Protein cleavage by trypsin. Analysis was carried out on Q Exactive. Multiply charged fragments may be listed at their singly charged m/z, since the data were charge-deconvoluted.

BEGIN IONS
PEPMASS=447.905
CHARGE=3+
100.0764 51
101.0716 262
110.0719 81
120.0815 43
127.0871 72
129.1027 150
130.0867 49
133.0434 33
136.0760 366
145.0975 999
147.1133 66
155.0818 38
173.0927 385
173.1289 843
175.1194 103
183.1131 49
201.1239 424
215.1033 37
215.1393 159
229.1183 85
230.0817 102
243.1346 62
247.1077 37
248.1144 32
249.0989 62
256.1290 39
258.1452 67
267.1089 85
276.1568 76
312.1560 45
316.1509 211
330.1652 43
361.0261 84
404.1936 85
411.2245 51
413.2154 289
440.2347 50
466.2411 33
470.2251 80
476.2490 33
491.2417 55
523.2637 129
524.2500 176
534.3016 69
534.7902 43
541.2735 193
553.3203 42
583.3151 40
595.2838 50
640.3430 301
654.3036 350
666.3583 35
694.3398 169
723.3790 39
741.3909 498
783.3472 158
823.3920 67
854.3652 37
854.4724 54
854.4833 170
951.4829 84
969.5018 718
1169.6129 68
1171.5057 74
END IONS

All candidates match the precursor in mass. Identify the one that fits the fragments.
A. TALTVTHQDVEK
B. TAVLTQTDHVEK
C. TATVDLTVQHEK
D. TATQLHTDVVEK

Selected: C, TATVDLTVQHEK. Count of matched b and y ions: 4 for A, 4 for B, 11 for C and 5 for D.

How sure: 99%
Peaks accounted for: y1 at 147.1133; y2 at 276.1568; y3 at 413.2154; y4 at 541.2735; y5 at 640.3430; y6 at 741.3909; y7 at 854.4724; y8 at 969.5018; y9^2 at 534.7902; y10 at 1169.6129; b2 at 173.0927; y1-H2O at 129.1027; y1-NH3 at 130.0867; y2-H2O at 258.1452; y4-H2O at 523.2637; y4-NH3 at 524.2500; y6-H2O at 723.3790; y8-H2O at 951.4829; y8-H2O^2 at 476.2490; b2-H2O at 155.0818; b3-H2O at 256.1290; b5-H2O at 470.2251; b6-H2O at 583.3151; a2 at 145.0975; internal-TV-CO at 173.1289; internal-TV-H2O at 183.1131; internal-TV at 201.1239; internal-VD at 215.1033; internal-LT at 215.1393; internal-DL at 229.1183; internal-HE-H2O at 249.0989; internal-HE at 267.1089; internal-DLT-H2O at 312.1560; internal-TVD at 316.1509; internal-DLT at 330.1652; internal-TVQH at 466.2411; imm. Q at 101.0716; imm. H at 110.0719